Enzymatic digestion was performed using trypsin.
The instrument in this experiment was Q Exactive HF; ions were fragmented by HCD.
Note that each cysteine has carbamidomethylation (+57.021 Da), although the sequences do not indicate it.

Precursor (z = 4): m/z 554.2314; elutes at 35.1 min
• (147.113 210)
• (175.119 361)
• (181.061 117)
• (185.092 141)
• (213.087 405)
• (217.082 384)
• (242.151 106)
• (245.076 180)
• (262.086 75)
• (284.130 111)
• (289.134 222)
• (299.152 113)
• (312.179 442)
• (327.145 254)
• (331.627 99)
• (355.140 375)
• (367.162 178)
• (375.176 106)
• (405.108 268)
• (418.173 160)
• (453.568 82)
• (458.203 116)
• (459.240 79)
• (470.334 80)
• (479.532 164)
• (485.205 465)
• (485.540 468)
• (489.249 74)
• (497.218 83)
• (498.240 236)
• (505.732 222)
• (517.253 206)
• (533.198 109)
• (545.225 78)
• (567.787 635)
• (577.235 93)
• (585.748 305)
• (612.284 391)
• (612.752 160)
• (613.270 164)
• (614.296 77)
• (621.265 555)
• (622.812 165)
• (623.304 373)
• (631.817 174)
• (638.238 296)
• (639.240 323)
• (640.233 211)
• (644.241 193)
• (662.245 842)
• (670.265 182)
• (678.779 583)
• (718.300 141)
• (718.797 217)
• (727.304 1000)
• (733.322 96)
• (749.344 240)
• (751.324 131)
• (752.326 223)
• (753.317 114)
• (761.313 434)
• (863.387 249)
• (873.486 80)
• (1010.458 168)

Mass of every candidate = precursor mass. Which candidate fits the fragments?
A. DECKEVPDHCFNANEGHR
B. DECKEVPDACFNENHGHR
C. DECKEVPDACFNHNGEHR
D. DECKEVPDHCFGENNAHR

C.

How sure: confident, 99%
Annotation:
175.12 → y1
185.09 → PD-CO internal
213.09 → PD internal
217.08 → a2
245.08 → b2
289.13 → CK internal
312.18 → y2
331.63 → b5++
375.18 → y6++
405.11 → b3
418.17 → ECK internal
485.21 → y12+++
485.54 → y12+++ isotope
497.22 → y8-NH3++
498.24 → y4
505.73 → y8++
533.20 → b4
577.24 → y9-NH3++
585.75 → y9++
612.28 → y5
612.75 → y10-NH3++
621.27 → y10++
644.24 → b5-H2O
662.25 → b5
670.27 → y11-NH3++
678.78 → y11++
718.30 → y12-H2O++
718.80 → y12-NH3++
727.30 → y12++
733.32 → a6
749.34 → y6
761.31 → b6
863.39 → y7
1010.46 → y8